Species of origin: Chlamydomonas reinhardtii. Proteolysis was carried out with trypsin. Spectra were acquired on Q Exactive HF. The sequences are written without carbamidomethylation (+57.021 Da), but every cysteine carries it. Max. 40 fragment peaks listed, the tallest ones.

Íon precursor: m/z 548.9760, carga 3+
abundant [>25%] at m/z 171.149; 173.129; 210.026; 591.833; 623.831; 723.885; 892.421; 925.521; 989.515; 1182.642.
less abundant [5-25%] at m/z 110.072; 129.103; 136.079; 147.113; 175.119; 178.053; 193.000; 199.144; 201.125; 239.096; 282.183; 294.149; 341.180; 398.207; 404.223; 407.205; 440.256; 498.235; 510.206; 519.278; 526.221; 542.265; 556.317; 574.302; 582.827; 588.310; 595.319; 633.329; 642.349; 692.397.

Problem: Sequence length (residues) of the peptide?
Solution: The peptide has 15 residues.

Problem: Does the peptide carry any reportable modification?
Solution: Yes, modified as follows: oxidation on M14.

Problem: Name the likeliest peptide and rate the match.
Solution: VVTVASVTHRTTVM(ox)K, secure, 99%

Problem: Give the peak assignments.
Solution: 623.831 (y11²⁺), 591.833 (y11-CH4SO²⁺), 925.521 (y8-CH4SO), 723.885 (y13²⁺), 171.149 (a2), 989.515 (y8), 588.310 (y10²⁺), 129.103 (y1-H2O), 199.144 (b2), 595.319 (y5), 556.317 (y10-CH4SO²⁺), 294.149 (y2), 282.183 (b3-H2O), 110.072 (imm. H), 147.113 (y1)

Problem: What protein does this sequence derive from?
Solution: Uncharacterized protein (CHLRE_16g685400v5, A8ISA5), residues 139 to 153.

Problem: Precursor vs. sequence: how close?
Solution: Expected m/z 548.9749; deviation +2.0 ppm.

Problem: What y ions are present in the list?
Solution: y1, y2, y5, y8, y10, y11 and y13.

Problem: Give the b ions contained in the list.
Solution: b2.